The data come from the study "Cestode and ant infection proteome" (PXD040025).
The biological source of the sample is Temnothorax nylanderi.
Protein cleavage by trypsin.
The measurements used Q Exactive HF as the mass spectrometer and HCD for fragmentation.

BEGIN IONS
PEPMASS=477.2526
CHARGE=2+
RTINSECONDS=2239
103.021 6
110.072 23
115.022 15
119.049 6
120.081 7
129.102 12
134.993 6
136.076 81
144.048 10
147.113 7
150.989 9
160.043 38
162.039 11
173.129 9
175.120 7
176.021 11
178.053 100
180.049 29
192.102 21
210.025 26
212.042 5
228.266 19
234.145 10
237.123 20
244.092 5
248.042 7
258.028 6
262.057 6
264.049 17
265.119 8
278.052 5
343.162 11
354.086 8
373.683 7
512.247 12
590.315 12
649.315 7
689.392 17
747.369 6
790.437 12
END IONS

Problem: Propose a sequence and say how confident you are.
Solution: YTVENISK [0.99]

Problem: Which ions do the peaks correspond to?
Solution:
136.076 → Y immonium
237.123 → a2
689.392 → y6
590.315 → y5
129.102 → y1-H2O
790.437 → y7
343.162 → internal-VEN
234.145 → y2
265.119 → b2
147.113 → y1

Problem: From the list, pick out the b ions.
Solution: b2.

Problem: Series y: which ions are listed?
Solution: y1, y2, y5, y6 and y7.

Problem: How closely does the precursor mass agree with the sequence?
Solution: Computed m/z 477.2506, giving +4.3 ppm error.

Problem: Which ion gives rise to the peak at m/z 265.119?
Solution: The ion at m/z 265.119 is b2, corresponding to the first 2 residues (YT), charge 1+.